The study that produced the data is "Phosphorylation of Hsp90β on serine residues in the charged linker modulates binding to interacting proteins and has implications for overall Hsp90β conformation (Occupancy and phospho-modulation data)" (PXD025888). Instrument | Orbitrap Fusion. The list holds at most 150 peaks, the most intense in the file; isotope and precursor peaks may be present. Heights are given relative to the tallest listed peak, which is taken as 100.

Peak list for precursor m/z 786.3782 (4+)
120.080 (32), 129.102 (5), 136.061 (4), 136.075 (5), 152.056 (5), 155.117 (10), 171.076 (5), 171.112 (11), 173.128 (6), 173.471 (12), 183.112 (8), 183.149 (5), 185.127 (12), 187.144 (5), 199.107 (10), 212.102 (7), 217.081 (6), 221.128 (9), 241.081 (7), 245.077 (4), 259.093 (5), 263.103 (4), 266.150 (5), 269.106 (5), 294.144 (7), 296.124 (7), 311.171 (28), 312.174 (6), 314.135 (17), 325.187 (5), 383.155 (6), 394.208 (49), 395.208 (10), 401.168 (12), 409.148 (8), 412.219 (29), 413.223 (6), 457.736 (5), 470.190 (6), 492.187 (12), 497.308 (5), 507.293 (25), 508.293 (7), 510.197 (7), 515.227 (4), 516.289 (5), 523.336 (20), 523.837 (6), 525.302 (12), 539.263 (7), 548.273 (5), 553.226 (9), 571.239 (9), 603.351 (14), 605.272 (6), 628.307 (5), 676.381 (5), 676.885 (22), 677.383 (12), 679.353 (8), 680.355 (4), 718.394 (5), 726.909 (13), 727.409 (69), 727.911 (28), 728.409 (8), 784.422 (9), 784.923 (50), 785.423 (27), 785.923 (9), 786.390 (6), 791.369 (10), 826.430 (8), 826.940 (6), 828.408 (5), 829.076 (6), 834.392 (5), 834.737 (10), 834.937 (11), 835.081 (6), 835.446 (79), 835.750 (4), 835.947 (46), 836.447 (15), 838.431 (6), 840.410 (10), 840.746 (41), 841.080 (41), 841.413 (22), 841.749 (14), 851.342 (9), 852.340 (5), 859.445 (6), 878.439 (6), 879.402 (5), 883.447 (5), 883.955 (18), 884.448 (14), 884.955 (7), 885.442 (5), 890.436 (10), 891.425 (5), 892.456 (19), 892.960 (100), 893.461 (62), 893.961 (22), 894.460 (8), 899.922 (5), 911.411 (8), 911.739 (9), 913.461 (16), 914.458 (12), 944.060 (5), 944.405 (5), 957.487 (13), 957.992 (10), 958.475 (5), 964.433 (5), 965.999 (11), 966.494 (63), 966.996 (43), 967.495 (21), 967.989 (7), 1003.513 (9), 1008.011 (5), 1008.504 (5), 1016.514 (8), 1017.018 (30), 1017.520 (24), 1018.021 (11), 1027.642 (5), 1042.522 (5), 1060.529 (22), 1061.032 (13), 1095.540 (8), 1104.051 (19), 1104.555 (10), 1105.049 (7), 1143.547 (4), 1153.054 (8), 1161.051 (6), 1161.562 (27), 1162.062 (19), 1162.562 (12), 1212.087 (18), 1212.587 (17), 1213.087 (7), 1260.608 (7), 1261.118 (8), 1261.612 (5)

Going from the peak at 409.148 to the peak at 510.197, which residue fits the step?
They sit 101.049 apart, and that matches threonine (T) (residue mass 101.048).

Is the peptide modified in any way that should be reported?
Yes. Mods: phosphorylation on S1, carbamidomethylation on C18, a heavy SILAC label on R21, a heavy SILAC label on K23 and a heavy SILAC label on R27.

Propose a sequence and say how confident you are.
S[+79.9663]LQTLPTDSSTFDTDTFC[+57.0215]PPR[+10.0083]PK[+8.0142]PVAR[+10.0083]
Confidence: confident

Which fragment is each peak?
y1 185.127 | y9(2+) 523.336 | y10(2+) 603.351 | y11(2+) 676.885 | y12(2+) 727.409 | y14(2+) 835.446 | y15(2+) 892.960 | y16(2+) 966.494 | y17(2+) 1017.018 | y18(2+) 1060.529 | y19(2+) 1104.051 | y20(2+) 1161.562 | y21(2+) 1212.087 | y22(2+) 1260.608 | y22(3+) 840.746 | y23(3+) 878.439 | b3 409.148 | b4 510.197 | y15-18(2+) 883.955 | y16-18(2+) 957.487 | y17-18(2+) 1008.011 | y19-17(2+) 1095.540 | y20-17(2+) 1153.054 | b2-98 183.112 | b3-98 311.171 | b4-98 412.219 | b4-18 492.187 | b5-98 525.302 | b5-18 605.272 | b8-98 838.431 | internal-VA 171.112 | internal-PT 199.107 | internal-TD 217.081 | internal-FD 263.103 | internal-PTD-18 296.124 | internal-PTD 314.135 | internal-PTDS 401.168 | F immonium 120.080 | b3-98 M+1 312.174 | b4-98 M+1 413.223 | y9(2+) M+1 523.837 | y11(2+) M+1 677.383 | y12(2+) M+1 727.911 | y12(2+) M+2 728.409 | y14(2+) M+1 835.947 | y14(2+) M+2 836.447 | y22(3+) M+1 841.080 | y22(3+) M+2 841.413 | y22(3+) M+3 841.749 | y15-18(2+) M+1 884.448 | y15-18(2+) M+2 884.955 | y15-18(2+) M+3 885.442 | y15(2+) M+1 893.461 | y15(2+) M+2 893.961 | y15(2+) M+3 894.460 | y16-18(2+) M+1 957.992 | y16(2+) M+1 966.996 | y16(2+) M+2 967.495 | y16(2+) M+3 967.989 | y17-18(2+) M+1 1008.504 | y17(2+) M+1 1017.520 | y17(2+) M+2 1018.021 | y18(2+) M+1 1061.032 | y19(2+) M+1 1104.555 | y19(2+) M+2 1105.049 | y20(2+) M+1 1162.062 | y20(2+) M+2 1162.562 | y21(2+) M+1 1212.587 | y21(2+) M+2 1213.087 | y22(2+) M+1 1261.118 | y22(2+) M+2 1261.612

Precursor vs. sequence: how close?
Theoretical m/z 786.3782; mass error 0.0 ppm.

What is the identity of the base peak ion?
Peak at m/z 892.960, assigned y15(2+): the last 15 residues (DTDTFCPPRPKPVAR), charge 2+.